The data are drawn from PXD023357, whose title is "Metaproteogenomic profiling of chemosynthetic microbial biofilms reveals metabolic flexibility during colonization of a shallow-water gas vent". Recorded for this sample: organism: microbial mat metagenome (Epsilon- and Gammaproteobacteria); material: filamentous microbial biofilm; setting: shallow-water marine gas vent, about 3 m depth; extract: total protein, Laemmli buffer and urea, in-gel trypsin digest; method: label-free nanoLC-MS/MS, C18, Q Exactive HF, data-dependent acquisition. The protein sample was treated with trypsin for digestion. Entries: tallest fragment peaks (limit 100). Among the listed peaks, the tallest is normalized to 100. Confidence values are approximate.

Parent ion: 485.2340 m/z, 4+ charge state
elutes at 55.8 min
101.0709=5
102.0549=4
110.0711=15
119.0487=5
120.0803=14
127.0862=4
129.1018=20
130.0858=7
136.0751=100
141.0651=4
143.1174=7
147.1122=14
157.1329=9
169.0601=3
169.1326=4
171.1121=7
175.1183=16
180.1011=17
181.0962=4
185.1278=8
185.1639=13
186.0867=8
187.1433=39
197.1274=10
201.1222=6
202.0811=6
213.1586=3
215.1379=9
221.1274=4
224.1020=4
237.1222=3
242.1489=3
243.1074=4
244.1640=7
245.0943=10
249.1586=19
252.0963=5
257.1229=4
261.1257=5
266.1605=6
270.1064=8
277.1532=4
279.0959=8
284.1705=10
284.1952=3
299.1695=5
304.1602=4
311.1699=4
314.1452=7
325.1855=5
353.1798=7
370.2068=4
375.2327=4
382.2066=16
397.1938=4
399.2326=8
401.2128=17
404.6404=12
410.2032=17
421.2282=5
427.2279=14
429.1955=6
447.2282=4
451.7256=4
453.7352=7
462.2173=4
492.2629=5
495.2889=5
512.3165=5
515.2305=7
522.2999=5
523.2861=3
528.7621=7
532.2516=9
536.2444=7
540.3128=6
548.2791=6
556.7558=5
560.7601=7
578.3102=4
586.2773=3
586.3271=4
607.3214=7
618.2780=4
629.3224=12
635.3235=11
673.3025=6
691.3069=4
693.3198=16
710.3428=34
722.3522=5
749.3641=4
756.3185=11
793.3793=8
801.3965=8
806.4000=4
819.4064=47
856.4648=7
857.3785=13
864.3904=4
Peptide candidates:
1) LAGQGLYDGPM(+15.99)PTEAHHK	very high, 99%
Mods: oxidation on M11
Chemical formula: C84H128N24O27S
Calculated monoisotopic mass: 1936.9101 Da
Explained intensity: 45%
Bonds covered: 14 of 17
Annotated peaks:
101.0709 immonium Q
102.0549 immonium E
110.0711 immonium H
129.1018 y1-H2O
130.0858 y1-NH3
136.0751 immonium Y
147.1122 y1
157.1329 a2
185.1278 b2
242.1489 b3
243.1074 GQG internal
257.1229 AGQ internal
266.1605 y2-H2O
270.1064 DGP internal
284.1705 y2
299.1695 QGL internal
314.1452 AGQG internal
353.1798 b4-NH3
370.2068 b4
399.2326 a5
410.2032 y7++
421.2282 y3
427.2279 b5
492.2629 y4
512.3165 a6
522.2999 b6-H2O
523.2861 b6-NH3
528.7621 y10-CH4SO++
532.2516 y9++
536.2444 PTEAH internal
540.3128 b6
560.7601 y10++
586.2773 y11-CH4SO++
618.2780 y11++
673.3025 PTEAHH internal
722.3522 y6
801.3965 y7-H2O
819.4064 y7